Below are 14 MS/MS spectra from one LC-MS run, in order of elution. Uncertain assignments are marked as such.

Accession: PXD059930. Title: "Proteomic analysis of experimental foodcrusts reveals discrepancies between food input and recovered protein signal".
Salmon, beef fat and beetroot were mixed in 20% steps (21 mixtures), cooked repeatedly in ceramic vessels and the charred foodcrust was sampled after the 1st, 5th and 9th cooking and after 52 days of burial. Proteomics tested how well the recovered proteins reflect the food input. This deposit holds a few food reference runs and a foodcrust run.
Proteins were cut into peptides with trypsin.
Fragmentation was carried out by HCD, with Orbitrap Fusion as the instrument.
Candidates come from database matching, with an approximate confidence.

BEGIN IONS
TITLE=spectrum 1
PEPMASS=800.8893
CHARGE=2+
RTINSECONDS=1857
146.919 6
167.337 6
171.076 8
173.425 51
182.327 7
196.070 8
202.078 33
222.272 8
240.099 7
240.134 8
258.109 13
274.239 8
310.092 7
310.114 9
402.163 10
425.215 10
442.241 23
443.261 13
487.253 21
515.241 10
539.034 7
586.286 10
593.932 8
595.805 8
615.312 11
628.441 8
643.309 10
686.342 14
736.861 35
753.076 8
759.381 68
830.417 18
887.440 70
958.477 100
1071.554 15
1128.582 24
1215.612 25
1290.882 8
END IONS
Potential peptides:
1. GAP[+15.9949]GSSGIAGAP[+15.9949]GFP[+15.9949]GPR, 65%
Peak labels: 958.477 y10, 887.440 y9, 759.381 y7, 736.861 y16++, 1215.612 y13, 1128.582 y12, 442.241 y4, 830.417 y8, 1071.554 y11, 258.109 internal P[+15.9949]GS, 615.312 a8, 643.309 b8, 402.163 internal P[+15.9949]GSSG, 425.215 y4-NH3, 171.076 internal P[+15.9949]G, 240.099 internal P[+15.9949]GS-H2O

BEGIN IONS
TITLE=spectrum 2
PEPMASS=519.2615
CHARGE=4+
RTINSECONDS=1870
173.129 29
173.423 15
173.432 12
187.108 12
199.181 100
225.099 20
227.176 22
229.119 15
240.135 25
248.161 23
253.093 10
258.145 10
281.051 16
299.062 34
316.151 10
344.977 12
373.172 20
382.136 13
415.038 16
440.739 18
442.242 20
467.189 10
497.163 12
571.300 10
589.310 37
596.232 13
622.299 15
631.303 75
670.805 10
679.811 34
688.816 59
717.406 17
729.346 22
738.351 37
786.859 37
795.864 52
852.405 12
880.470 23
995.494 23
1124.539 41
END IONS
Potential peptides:
1. LLGSIDVN[+0.9840]HEDYKFGHTK, 99%
Modified residues: deamidation on N8
Peak labels: 199.181 a2, 631.303 y10++, 688.816 y11++, 795.864 y13++, 1124.539 y9, 786.859 y13-H2O++, 589.310 y5, 738.351 y12++, 679.811 y11-H2O++, 240.135 internal LGS-H2O, 995.494 y8, 248.161 y2, 880.470 y7, 227.176 b2, 729.346 y12-H2O++, 373.172 internal GSID, 225.099 internal N[+0.9840]H-CO, 442.242 y4, 440.739 y7++, 717.406 y6, 229.119 internal ID, 622.299 y10-H2O++, 382.136 internal N[+0.9840]HE, 852.405 y14++, 497.163 internal N[+0.9840]HED, 670.805 b12-NH3++, 571.300 y5-H2O, 316.151 internal SID, 258.145 internal LGS, 253.093 internal N[+0.9840]H, 467.189 internal DVN[+0.9840]H

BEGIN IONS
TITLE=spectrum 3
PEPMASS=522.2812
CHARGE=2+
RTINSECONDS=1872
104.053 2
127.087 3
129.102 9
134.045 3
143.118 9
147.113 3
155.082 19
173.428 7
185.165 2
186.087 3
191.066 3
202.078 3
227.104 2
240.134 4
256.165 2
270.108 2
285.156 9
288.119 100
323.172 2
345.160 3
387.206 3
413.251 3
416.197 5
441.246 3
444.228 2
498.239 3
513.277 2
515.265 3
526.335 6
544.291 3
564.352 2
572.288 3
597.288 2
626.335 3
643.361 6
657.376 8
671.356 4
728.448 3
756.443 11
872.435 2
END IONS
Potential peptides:
1. IKANVMVPGD, 99%
Modified residues: none
Source protein: Calcium-transporting ATPase (atp2a1l, A0A1S3NFL1)
Peak labels: 288.119 y3, 155.082 internal PG, 756.443 b7, 285.156 internal ANV, 657.376 b6, 526.335 b5, 416.197 internal ANVM, 127.087 internal PG-CO, 186.087 internal AN, 345.160 internal NVM, 413.251 internal KANV, 728.448 a7, 134.045 y1, 191.066 y2, 444.228 internal NVMV, 270.108 y3-H2O, 513.277 precursor-H2O++, 104.053 immonium M

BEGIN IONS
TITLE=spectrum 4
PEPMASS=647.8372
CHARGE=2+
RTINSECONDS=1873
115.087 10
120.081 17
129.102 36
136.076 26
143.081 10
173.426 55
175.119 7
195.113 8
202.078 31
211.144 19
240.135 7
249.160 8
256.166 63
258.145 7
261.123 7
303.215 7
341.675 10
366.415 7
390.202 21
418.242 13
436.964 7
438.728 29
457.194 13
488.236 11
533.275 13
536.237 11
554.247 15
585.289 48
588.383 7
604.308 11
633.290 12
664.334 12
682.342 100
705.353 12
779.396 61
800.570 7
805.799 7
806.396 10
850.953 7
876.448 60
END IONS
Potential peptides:
1. AALYPPPPPEDK, 99%
Modified residues: none
Peak labels: 682.342 y6, 256.166 b3, 779.396 y7, 876.448 y8, 585.289 y5, 129.102 y1-H2O, 438.728 y8++, 136.076 immonium Y, 390.202 y7++, 633.290 internal PPPPED, 664.334 y6-H2O, 536.237 internal PPPED, 488.236 y4, 115.087 a2, 143.081 b2, 341.675 y6++, 195.113 internal PP, 261.123 internal YP

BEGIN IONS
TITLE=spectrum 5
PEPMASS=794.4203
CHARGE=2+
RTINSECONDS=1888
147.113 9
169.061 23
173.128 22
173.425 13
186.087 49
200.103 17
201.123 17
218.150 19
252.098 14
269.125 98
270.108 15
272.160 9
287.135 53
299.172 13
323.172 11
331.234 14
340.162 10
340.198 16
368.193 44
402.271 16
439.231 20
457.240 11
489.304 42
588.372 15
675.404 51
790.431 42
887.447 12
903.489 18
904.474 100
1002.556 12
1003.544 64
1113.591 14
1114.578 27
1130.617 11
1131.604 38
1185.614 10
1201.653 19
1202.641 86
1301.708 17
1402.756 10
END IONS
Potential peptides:
1. GQTVAQVNN[+0.9840]SVSALAK, 98%
Modified residues: deamidation on N9
Peak labels: 904.474 y9, 269.125 b3-H2O, 1202.641 y12, 1003.544 y10, 287.135 b3, 675.404 y7, 186.087 b2, 368.193 b4-H2O, 489.304 y5, 790.431 y8, 1131.604 y11, 1114.578 y11-NH3, 169.061 b2-NH3, 439.231 b5-H2O, 218.150 y2, 200.103 internal AQ, 1301.708 y13, 201.123 y2-NH3, 402.271 y4, 588.372 y6, 270.108 b3-NH3, 1113.591 y11-H2O, 331.234 y3, 299.172 internal VAQ, 887.447 y9-NH3, 457.240 b5, 1402.756 y14, 1185.614 y12-NH3, 272.160 internal TVA, 147.113 y1

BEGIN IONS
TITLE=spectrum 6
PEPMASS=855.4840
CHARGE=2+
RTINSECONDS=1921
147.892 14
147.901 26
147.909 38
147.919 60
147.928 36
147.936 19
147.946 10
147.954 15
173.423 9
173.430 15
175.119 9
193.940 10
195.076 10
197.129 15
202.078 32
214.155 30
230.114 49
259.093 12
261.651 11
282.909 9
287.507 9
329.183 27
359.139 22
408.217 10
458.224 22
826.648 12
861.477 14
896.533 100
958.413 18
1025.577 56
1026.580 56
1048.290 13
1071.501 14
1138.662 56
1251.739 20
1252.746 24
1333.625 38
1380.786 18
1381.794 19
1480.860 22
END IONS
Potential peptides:
1. TQVELIEPTNPALKR as its M+1 isotope, 99%
Modified residues: none
Peak labels: 896.533 y8, 1138.662 y10, 1026.580 y9 13C, 1025.577 y9, 230.114 b2, 329.183 b3, 1252.746 y11 13C, 458.224 b4, 1251.739 y11, 1381.794 y12 13C, 1380.786 y12, 175.119 y1

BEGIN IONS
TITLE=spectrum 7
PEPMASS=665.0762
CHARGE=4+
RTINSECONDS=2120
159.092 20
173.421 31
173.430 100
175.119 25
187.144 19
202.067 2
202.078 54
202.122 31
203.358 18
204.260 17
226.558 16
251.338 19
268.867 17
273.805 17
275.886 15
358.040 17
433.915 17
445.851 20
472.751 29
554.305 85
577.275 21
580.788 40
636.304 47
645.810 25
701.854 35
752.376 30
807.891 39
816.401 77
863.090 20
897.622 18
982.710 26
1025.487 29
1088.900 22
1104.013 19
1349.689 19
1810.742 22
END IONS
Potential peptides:
1. AKELHEWMQTLESEKFDHIER as its M+1 isotope, 90%
Modified residues: none
Source protein: Troponin T type 3a (Skeletal, fast) isoform X1 (LOC100194658, A0A1S3KLD6)
Peak labels: 554.305 y4, 816.401 y6, 636.304 y10-H2O++, 580.788 y9++, 807.891 y13-NH3++, 701.854 y11++, 752.376 y12++, 472.751 y7++, 1025.487 b8, 175.119 y1, 577.275 b9++, 159.092 immonium W

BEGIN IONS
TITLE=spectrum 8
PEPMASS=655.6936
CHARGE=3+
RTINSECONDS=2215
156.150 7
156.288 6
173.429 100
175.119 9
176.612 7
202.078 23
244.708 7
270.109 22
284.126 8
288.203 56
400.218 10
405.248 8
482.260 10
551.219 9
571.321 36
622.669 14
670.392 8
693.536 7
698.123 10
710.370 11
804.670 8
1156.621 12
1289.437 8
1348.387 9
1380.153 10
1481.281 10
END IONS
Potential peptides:
1. VPGDIVEVSVGDKVPADIR, 90%
Modified residues: none
Peak labels: 288.203 y2, 571.321 y5, 270.109 internal PGD, 622.669 y18+++, 1156.621 y11, 710.370 b7, 482.260 b5, 400.218 internal VGDK, 175.119 y1, 284.126 internal PAD, 670.392 y6

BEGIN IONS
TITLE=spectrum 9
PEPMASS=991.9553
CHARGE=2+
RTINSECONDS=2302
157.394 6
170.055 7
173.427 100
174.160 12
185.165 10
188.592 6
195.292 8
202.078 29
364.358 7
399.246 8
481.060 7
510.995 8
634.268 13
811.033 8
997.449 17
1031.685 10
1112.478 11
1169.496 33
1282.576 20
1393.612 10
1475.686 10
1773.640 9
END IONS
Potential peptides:
1. VLNNMEIGN[+0.9840]SLYDDEGAK, 90%
Modified residues: deamidation on N9
Source protein: Phosphoglycerate kinase (pgk1, B5DFX8)
Peak labels: 1169.496 y11, 1282.576 y12, 997.449 y9, 634.268 y6, 1112.478 y10, 1393.612 y13-H2O, 185.165 a2

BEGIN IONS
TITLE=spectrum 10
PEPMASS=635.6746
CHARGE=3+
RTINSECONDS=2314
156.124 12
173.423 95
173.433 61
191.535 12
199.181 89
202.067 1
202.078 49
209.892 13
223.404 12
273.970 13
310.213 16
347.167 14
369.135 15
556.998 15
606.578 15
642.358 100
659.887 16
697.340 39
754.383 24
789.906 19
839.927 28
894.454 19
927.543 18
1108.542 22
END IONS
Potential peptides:
1. LITAIGEVVN[+0.9840]HDPVVGDR, 85%
Modified residues: deamidation on N10
Source protein: Alpha-1,4 glucan phosphorylase (pygma, A0A1S3L2W8)
Peak labels: 642.358 y6, 199.181 a2, 697.340 y13++, 839.927 y16++, 1108.542 y10, 894.454 y8, 310.213 b3-H2O, 347.167 y3

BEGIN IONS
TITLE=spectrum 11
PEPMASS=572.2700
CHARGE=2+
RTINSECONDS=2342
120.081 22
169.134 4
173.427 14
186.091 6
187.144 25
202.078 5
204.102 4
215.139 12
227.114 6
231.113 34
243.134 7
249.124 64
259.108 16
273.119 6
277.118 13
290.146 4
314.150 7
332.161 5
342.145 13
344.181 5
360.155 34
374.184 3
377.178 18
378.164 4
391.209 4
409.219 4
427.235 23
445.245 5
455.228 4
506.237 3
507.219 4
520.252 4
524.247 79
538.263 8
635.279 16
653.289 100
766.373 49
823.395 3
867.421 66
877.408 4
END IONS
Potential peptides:
1. EFTLEFSRD, 99%
Modified residues: none
Peak labels: 653.289 y5, 524.247 y4, 867.421 y7, 249.124 a2, 766.373 y6, 360.155 b3-H2O, 187.144 internal TL-CO, 120.081 immonium F, 377.178 y3, 259.108 b2-H2O, 635.279 y5-H2O, 277.118 b2, 215.139 internal TL, 243.134 internal LE, 273.119 y2-NH3, 344.181 internal TLE, 378.164 b3, 520.252 internal EFSR, 290.146 y2, 391.209 internal FSR, 507.219 y4-NH3, 506.237 y4-H2O

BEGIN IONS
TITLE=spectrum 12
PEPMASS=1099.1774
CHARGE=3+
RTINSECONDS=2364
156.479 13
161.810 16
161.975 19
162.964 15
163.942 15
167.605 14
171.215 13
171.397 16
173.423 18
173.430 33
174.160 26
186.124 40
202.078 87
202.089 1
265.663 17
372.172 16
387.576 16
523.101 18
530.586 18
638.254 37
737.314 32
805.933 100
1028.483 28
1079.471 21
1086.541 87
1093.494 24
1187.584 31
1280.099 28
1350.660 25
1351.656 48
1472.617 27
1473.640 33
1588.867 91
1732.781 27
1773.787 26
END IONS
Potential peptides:
1. NVDGDHVNLDMFDISGSKYTPEGEVSQGGVK as its M+1 isotope, 60%
Peak labels: 1086.541 y11, 1351.656 y13 13C, 186.124 a2, 638.254 b6, 737.314 b7, 1187.584 y12, 1472.617 b13, 1350.660 y13, 1079.471 b10

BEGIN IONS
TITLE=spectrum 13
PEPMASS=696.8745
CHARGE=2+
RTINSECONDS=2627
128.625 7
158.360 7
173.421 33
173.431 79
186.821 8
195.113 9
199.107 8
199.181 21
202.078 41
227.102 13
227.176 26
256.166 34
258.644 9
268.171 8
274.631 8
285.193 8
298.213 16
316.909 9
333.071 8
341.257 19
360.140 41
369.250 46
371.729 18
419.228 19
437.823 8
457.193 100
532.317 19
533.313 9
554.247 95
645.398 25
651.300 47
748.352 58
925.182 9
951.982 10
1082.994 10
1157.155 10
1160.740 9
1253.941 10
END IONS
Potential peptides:
1. ILAALYPPPPPED, 98%
Modified residues: none
Peak labels: 457.193 y4, 554.247 y5, 748.352 y7, 651.300 y6, 369.250 b4, 360.140 y3, 256.166 internal LAA, 227.176 b2, 645.398 b6, 199.181 a2, 419.228 internal AALY, 341.257 a4, 298.213 b3, 227.102 internal PE, 195.113 internal PP, 199.107 internal PE-CO

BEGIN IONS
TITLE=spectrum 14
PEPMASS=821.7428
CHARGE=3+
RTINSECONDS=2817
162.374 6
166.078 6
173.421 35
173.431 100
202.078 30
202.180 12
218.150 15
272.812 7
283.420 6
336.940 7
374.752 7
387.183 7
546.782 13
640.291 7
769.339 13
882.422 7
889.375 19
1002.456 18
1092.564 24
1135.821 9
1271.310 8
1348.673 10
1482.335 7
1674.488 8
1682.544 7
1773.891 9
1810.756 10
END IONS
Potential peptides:
1. MQGSLEDQIIAANPLLESYGN[+0.9840]AK, 85%
Modified residues: deamidation on N21
Peak labels: 1092.564 y10, 889.375 b8, 1002.456 b9, 218.150 y2, 769.339 y7, 546.782 y10++, 1348.673 y13, 882.422 y8, 640.291 y6